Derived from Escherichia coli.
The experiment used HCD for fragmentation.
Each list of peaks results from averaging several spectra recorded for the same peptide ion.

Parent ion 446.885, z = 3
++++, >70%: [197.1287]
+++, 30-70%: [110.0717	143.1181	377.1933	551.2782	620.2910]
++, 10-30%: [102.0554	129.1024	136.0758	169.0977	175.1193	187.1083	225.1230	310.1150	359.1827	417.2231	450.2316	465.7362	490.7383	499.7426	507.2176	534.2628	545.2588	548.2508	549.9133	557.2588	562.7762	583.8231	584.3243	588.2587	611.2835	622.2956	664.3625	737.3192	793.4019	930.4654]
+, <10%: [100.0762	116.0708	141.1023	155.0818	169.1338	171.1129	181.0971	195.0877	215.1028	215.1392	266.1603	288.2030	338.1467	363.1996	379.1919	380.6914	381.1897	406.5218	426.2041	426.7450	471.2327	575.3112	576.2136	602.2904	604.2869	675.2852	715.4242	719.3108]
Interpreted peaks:
102.0554 → imm. E
110.0717 → imm. H
175.1193 → y1
187.1083 → a2
215.1028 → b2
310.1150 → int(N(deam)GH)
338.1467 → b6^2+
363.1996 → y3
450.2316 → y4
465.7362 → y8^2+
534.2628 → y9^2+
551.2782 → y5
562.7762 → y10^2+
611.2835 → y11-18^2+
620.2910 → y11^2+
664.3625 → y6
675.2852 → b6
793.4019 → y7
930.4654 → y8
Best hit: VN(deam)GHHEITSTSR - 0.99
Elemental formula: C54H87N19O21 | Explained intensity: 36% | Bonds covered: 10 of 11 | Residues whose order the peaks leave open: T10-S11